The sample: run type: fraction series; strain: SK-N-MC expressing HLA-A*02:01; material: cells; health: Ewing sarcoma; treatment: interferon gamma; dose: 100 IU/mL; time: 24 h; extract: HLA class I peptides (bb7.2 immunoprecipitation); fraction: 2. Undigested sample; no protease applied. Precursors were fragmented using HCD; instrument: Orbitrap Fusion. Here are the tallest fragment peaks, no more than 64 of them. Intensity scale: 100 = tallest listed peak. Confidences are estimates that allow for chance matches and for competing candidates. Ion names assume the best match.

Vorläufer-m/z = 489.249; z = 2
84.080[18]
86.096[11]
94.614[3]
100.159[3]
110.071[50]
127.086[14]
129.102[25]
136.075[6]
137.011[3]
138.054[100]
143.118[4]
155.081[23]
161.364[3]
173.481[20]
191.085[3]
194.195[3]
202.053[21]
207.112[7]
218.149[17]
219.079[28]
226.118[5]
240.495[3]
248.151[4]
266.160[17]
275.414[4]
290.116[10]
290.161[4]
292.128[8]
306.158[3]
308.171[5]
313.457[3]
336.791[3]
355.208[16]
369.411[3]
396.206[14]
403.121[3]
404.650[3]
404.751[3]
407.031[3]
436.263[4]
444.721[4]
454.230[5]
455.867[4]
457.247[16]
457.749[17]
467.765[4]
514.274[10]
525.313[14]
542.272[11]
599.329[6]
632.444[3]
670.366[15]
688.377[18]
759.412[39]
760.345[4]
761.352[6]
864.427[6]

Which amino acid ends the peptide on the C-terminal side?
A (alanine).

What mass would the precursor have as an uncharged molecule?
976.483 Da, found by subtracting 1.00728 from the m/z and multiplying the difference by 2.

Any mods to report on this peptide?
Yes, it bears oxidation on M2.

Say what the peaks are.
110.071 imm H; 759.412 y7; 219.079 b2; 155.081 b2-CH4SO; 84.080 imm K-NH3; 688.377 y6; 218.149 y2; 457.749 parent-CH4SO²⁺ iso1; 457.247 parent-CH4SO²⁺; 355.208 y3; 525.313 y5; 86.096 imm L/I; 290.116 b3; 292.128 int(AYG); 136.075 imm Y; 226.118 b3-CH4SO; 308.171 int(GLH); 760.345 b7; 444.721 b8²⁺; 436.263 int(GLHK); 191.085 a2

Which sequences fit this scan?
AM[+15.9949]AYGLHKA (confidence 99%)